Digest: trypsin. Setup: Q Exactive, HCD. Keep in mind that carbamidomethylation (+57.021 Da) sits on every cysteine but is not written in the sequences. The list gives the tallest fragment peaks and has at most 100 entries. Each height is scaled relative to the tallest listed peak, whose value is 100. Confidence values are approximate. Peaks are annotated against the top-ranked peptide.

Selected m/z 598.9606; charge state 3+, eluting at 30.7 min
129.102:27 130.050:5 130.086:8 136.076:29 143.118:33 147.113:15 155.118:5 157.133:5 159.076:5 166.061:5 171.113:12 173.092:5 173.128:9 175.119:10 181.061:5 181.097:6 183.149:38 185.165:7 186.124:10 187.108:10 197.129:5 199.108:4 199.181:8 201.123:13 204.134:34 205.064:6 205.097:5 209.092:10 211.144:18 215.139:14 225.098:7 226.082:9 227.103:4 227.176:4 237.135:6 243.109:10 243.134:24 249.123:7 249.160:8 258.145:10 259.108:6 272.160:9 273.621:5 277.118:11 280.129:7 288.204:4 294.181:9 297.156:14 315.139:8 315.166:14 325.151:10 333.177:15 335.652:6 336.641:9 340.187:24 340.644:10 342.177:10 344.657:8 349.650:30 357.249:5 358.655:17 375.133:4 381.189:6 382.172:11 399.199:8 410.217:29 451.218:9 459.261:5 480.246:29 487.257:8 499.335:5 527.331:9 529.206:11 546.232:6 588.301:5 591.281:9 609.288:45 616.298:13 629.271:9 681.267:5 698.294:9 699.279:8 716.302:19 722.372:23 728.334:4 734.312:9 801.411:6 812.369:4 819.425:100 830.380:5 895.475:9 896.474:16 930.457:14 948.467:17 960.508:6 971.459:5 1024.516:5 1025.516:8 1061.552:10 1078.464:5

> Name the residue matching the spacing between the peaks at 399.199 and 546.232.
Here the gap is 147.033, a match for methionine (M) with oxidation with its residue mass of 147.035.

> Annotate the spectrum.
147.113,y1 +K
204.134,y2 +G
333.177,y3 +E
480.246,y4 +F
609.288,y5 +E
722.372,y6 +I
819.425,y7 +P
410.217,y7++
948.467,y8 +E
1061.552,y9 +I
243.109,b2 +QN
342.177,b3 +V
399.199,b4 +G
546.232,b5 +M[Oxidation]
734.312,b7 +TS
129.102,y1-H2O
130.086,y1-NH3
186.124,y2-H2O
187.108,y2-NH3
315.166,y3-H2O
591.281,y5-H2O
801.411,y7-H2O
930.457,y8-H2O
225.098,b2-H2O
226.082,b2-NH3
325.151,b3-NH3
381.189,b4-H2O
382.172,b4-NH3
529.206,b5-NH3
629.271,b6-H2O
716.302,b7-H2O
830.380,b8-NH3
173.128,internal SI-CO
183.149,internal PI-CO
199.108,internal EP-CO
201.123,internal SI
205.064,internal GM[Oxidation]
209.092,internal EP-H2O
211.144,internal PI
215.139,internal IE-CO
227.103,internal EP
243.134,internal IE
249.123,internal EF-CO
259.108,internal EF-H2O
277.118,internal EF
340.187,internal IEP
487.257,internal PIEF
616.298,internal PIEFE

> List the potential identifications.
- QNVGM[Oxidation]TSIEPIEFEGK (confidence 0.99)

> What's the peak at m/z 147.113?
The m/z 147.113 peak is y1, meaning the last residue (K), charge 1+.

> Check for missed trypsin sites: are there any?
No missed sites.

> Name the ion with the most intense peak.
m/z: 819.425 | Ion: y7 | Description: the last 7 residues (PIEFEGK), charge 1+

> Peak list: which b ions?
b2, b3, b4, b5 and b7.